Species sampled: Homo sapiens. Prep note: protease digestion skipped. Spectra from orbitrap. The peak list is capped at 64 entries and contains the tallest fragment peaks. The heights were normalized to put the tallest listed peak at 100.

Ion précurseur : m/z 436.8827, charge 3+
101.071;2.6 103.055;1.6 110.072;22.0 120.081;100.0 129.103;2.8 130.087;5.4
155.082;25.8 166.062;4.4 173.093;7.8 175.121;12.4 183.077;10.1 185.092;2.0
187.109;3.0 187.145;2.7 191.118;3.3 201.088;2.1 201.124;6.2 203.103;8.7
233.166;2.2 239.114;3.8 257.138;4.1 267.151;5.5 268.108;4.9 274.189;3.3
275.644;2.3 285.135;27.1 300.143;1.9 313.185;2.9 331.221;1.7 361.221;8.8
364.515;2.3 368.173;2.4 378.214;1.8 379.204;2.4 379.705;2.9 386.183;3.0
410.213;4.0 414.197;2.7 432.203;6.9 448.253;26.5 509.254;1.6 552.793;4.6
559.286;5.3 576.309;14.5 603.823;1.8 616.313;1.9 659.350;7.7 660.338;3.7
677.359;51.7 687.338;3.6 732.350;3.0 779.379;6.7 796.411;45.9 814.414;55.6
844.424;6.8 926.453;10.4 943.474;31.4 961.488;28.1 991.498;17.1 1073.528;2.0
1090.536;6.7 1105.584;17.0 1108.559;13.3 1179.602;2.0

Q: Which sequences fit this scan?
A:
- EAFFHTQSSVR, confident

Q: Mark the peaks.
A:
101.071 → imm Q
110.072 → imm H
120.081 → imm F
173.093 → a2
175.121 → y1
183.077 → b2-H2O
187.109 → SV internal
201.088 → b2
239.114 → HT internal
257.138 → FH-CO internal
274.189 → y2
285.135 → FH internal
361.221 → y3
368.173 → FHT-H2O internal
386.183 → FHT internal
432.203 → FFH internal
448.253 → y4
559.286 → y5-NH3
576.309 → y5
659.350 → y6-H2O
660.338 → y6-NH3
677.359 → y6
796.411 → y7-H2O
814.414 → y7
943.474 → y8-H2O
961.488 → y8
1090.536 → y9-H2O
1108.559 → y9
1179.602 → y10

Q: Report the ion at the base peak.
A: m/z 120.081 represents imm F, namely the immonium ion of phenylalanine.